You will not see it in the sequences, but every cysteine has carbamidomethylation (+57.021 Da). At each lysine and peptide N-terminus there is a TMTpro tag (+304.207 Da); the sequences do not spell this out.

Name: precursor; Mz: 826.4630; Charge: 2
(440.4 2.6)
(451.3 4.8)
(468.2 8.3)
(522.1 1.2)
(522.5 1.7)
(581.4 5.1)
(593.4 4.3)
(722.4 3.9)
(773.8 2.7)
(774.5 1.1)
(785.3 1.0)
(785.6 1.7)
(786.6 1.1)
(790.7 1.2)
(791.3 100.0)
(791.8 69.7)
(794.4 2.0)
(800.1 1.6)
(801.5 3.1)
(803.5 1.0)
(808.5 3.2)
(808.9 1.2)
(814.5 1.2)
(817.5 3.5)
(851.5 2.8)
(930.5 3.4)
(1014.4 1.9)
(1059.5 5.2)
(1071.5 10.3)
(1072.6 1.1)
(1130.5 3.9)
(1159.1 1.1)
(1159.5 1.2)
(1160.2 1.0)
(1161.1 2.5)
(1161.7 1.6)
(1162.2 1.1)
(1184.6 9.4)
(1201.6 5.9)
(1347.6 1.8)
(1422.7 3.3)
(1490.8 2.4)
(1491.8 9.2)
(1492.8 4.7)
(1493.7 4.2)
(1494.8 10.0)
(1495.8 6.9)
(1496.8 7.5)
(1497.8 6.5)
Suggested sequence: YIGYEEAAK
Chance of being right: 0.99
Runners-up: none
Modified residues: only the fixed ones
Calculated monoisotopic mass: 1650.9114 Da
Bond coverage: 7 of 8
Protein match: Fumarate hydratase class II (fumC, A0ABY3WEU4)
Residues: 419-427
Species: Streptomyces formicae
Residues whose order the peaks leave open: G3-Y4
Fragment assignments:
mz,ion
440.4,a1
451.3,y1
468.2,b1
581.4,b2
593.4,y3
722.4,y4
801.5,b4
817.5,parent-18^2+
851.5,y5
930.5,b5
1059.5,b6
1071.5,y7
1072.6,y7 iso1
1130.5,b7
1184.6,y8
1201.6,b8

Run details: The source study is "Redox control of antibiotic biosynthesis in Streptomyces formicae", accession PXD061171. Sample source (organism): Streptomyces formicae. Recorded for this sample: material: whole-cell biomass; medium: SFM agar; time: 5 days growth. Protease: trypsin. Data were collected with CID fragmentation on Orbitrap Eclipse. MS2 resolution: low (0.5 m/z tolerance).